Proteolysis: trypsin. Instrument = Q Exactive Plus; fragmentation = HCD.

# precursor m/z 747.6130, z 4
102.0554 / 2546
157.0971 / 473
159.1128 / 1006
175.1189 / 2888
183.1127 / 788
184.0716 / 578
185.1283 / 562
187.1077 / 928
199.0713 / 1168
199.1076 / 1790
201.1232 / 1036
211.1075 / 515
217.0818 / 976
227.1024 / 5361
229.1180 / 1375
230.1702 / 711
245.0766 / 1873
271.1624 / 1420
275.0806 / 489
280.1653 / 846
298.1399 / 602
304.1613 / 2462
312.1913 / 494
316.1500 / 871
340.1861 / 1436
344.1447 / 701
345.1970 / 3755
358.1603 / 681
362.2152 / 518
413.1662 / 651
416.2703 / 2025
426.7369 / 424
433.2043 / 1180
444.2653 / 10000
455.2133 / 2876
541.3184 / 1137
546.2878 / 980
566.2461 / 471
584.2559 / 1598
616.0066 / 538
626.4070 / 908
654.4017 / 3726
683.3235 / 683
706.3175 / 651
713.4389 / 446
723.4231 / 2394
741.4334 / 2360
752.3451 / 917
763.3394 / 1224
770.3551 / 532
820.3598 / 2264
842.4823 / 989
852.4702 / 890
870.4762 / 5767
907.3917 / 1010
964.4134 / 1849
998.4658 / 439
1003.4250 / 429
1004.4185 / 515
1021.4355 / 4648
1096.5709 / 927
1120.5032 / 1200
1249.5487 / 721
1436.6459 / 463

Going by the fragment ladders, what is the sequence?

At charge 4+, a precursor m/z of 747.6130 gives a neutral mass of 2986.423 Da.

y ladder as read from the C-terminus, with water plus a proton (19.018) as the base:
y1 175.1189: +156.1011 = R
y2 304.1613: +129.0424 = E
y3 433.2043: +129.0430 = E
y4 546.2878: +113.0835 = L/I
y5 706.3175: +160.0297 = C(+57.02)
y6 763.3394: +57.0219 = G
y7 820.3598: +57.0204 = G
y8 907.3917: +87.0319 = S
y9 964.4134: +57.0217 = G
y10 1021.4355: +57.0221 = G
y11 1120.5032: +99.0677 = V
y12 1249.5487: +129.0455 = E
MH+ minus the last y ion: 1737.88 = an unresolved gap

b ladder (N-terminus first), start = proton (1.007):
b1 345.1970: +344.1897 = D with the terminal +229.16
b2 444.2653: +99.0683 = V
b3 541.3184: +97.0531 = P
b4 654.4017: +113.0833 = L/I
b5 741.4334: +87.0317 = S
b6 870.4762: +129.0428 = E
b8 1096.5709: +226.0947 = possibly E + P (order not shown)

Across the two ladders, b 1096.5709 to the complement of y 1249.5487: 642.32 = an unresolved gap

Together the steps give [+229.1629]-DVPLSE[226.0947][642.32]EVGGSGGC[+57.0215]LEER, with each open stretch written as its mass. L stands for leucine or isoleucine, which have the same mass.

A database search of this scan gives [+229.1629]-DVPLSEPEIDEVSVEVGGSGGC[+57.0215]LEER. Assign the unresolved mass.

226.0947 = PE (calculated 226.095)
642.32 = IDEVSV (calculated 642.322)
Total: 2986.428 Da calculated, 2986.423 Da from the precursor.

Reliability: very high, 99%
Ion assignments: 175.1189 = y1 | 304.1613 = y2 | 433.2043 = y3 | 546.2878 = y4 | 706.3175 = y5 | 763.3394 = y6 | 820.3598 = y7 | 907.3917 = y8 | 964.4134 = y9 | 1021.4355 = y10 | 1120.5032 = y11 | 1249.5487 = y12 | 345.1970 = b1 | 444.2653 = b2 | 541.3184 = b3 | 654.4017 = b4 | 741.4334 = b5 | 870.4762 = b6 | 1096.5709 = b8 | 1003.4250 = y10-H2O | 1004.4185 = y10-NH3 | 723.4231 = b5-H2O | 852.4702 = b6-H2O | 416.2703 = a2 | 626.4070 = a4 | 713.4389 = a5 | 842.4823 = a6 | 157.0971 = VG internal | 159.1128 = VS-CO internal | 183.1127 = LS-H2O internal | 187.1077 = VS internal | 199.0713 = SE-H2O internal | 199.1076 = EP-CO internal | 201.1232 = LS internal | 217.0818 = SE internal | 227.1024 = EP internal | 229.1180 = ID internal | 245.0766 = DE internal | 275.0806 = GGC[+57.0215] internal | 298.1399 = EVS-H2O internal | 316.1500 = EVS internal | 340.1861 = PEI internal | 344.1447 = DEV internal | 358.1603 = EID internal | 455.2133 = PEID internal | 584.2559 = PEIDE internal | 683.3235 = PEIDEV internal | 102.0554 = imm E | 230.1702 = whole tag